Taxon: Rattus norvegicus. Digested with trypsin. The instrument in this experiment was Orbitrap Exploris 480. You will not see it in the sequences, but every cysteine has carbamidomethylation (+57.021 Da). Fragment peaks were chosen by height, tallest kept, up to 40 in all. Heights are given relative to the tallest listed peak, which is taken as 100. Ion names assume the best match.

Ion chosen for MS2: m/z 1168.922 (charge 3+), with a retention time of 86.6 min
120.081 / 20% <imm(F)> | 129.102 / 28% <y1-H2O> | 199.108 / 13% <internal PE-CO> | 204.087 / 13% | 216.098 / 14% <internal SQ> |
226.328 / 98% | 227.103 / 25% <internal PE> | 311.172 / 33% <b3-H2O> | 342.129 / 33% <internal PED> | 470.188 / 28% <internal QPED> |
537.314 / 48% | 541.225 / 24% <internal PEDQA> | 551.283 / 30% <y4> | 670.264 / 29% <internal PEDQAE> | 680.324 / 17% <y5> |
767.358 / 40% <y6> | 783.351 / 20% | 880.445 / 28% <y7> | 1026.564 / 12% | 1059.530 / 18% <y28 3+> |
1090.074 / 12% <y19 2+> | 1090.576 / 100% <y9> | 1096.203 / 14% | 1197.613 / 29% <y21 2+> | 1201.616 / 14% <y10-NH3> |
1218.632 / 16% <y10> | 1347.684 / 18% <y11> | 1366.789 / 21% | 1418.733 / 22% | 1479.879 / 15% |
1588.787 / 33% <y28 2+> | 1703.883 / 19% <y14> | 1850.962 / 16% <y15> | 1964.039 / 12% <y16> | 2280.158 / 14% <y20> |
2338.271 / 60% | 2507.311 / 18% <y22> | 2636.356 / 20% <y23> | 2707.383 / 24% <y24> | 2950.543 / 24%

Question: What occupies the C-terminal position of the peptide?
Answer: Lysine, written K.

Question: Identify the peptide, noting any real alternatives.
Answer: {"LSQPEDQAEINTGSALFIDKEQPILSEFQEK": "99%"}